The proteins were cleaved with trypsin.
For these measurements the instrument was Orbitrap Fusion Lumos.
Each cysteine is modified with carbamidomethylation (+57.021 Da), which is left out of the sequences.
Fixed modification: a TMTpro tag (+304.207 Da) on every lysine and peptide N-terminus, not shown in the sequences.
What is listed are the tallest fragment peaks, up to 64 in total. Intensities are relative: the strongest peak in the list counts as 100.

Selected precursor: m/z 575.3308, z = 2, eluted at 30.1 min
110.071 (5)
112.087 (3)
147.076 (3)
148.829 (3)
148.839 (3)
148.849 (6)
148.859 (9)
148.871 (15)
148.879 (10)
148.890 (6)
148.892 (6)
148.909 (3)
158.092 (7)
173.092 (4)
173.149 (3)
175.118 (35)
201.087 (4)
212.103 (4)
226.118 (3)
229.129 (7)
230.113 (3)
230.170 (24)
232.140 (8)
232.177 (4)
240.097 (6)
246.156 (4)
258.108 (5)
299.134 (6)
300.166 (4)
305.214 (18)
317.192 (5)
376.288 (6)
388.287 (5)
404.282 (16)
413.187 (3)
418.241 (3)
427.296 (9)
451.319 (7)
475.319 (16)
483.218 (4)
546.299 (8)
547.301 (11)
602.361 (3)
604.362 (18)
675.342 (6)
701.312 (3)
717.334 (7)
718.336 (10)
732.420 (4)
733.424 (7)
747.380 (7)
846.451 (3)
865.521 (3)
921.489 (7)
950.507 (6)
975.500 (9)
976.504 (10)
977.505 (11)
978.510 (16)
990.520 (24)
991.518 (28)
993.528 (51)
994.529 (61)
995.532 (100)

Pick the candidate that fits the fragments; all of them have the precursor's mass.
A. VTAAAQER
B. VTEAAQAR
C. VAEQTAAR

The answer is C.

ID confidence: confident
Peak identities: 175.118: y1, 305.214: intact tag, 604.362: b3, 475.319: b2, 404.282: b1, 546.299: y5, 158.092: y1-NH3, 229.129: y2-NH3, 376.288: a1, 675.342: y6, 317.192: y3, 246.156: y2, 732.420: b4, 300.166: y3-NH3, 418.241: y4, 112.087: immonium R-NH3